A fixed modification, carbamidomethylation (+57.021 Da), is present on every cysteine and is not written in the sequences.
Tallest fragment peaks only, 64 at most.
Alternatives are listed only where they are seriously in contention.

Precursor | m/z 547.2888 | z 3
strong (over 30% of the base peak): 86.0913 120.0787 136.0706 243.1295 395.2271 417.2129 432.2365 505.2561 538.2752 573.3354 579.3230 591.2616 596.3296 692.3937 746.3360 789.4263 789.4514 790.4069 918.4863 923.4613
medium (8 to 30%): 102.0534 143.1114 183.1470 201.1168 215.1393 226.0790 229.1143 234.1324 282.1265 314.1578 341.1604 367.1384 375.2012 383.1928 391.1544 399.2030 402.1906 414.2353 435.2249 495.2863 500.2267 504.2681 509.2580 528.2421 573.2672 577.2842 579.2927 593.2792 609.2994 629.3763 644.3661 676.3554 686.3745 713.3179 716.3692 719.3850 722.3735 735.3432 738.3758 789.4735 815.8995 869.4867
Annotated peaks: 579.3230 [y5] | 692.3937 [y6 +I] | 789.4514 [y7 +P] | 395.2271 [y7++] | 918.4863 [y8 +E] | 609.2994 [b6] | 722.3735 [b7 +I] | 414.2353 [y4-H2O] | 435.2249 [int(SSFI)] | 120.0787 [immonium F]
Top hit: ISSSSFIEPIFPTSK - 90%
Modifications: none | Intensity explained: 23% | Backbone bonds with an ion: 5 of 14 | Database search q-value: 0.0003 | From protein: Protein O-mannosyl-transferase TMTC3 (TMTC3, Q6ZXV5) | Protein positions: 819-833 | Measured neutral mass: 1638.845 Da

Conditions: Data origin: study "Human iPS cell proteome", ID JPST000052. Source organism: Homo sapiens. Proteolysis was carried out with trypsin. Acquired on TripleTOF 5600.